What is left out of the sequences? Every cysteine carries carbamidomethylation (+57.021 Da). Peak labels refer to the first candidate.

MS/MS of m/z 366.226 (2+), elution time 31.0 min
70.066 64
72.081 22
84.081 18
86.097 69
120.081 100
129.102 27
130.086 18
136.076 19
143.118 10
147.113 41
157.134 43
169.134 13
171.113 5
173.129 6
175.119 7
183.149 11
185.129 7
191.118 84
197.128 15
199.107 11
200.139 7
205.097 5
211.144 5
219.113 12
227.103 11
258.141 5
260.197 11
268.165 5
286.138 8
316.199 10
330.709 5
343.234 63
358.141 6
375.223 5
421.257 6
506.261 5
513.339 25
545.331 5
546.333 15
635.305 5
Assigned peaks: {"y1 +K": 147.113, "y3 +PV": 343.234, "y5 +GI": 513.339, "y6++ +F": 330.709, "b2 +AF": 219.113, "y1-H2O": 129.102, "y1-NH3": 130.086, "a2": 191.118, "internal GI-CO": 143.118, "internal PV-CO": 169.134, "internal GI": 171.113, "internal IP-CO": 183.149, "internal PV": 197.128, "internal FG": 205.097, "internal IP": 211.144, "internal GIP": 268.165, "Imm-P": 70.066, "Imm-V": 72.081, "Imm-K-NH3": 84.081, "Imm-L/I": 86.097, "Imm-F": 120.081}
Proposed sequence: AFGIPVK, probability 0.95
Molecular formula: C36H58N8O8 | Calculated mass: 730.4378 Da | Intensity explained: 76% | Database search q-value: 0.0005 | Precursor neutral mass: 730.437 Da

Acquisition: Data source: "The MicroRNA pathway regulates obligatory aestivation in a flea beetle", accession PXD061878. Sampled organism(s): Psylliodes chrysocephalus. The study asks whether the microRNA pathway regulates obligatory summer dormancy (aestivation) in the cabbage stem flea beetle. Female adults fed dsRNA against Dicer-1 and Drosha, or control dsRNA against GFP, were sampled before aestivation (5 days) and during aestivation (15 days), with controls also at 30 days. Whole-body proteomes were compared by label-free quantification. The sample was digested using trypsin. Spectra were recorded on Q Exactive using HCD fragmentation.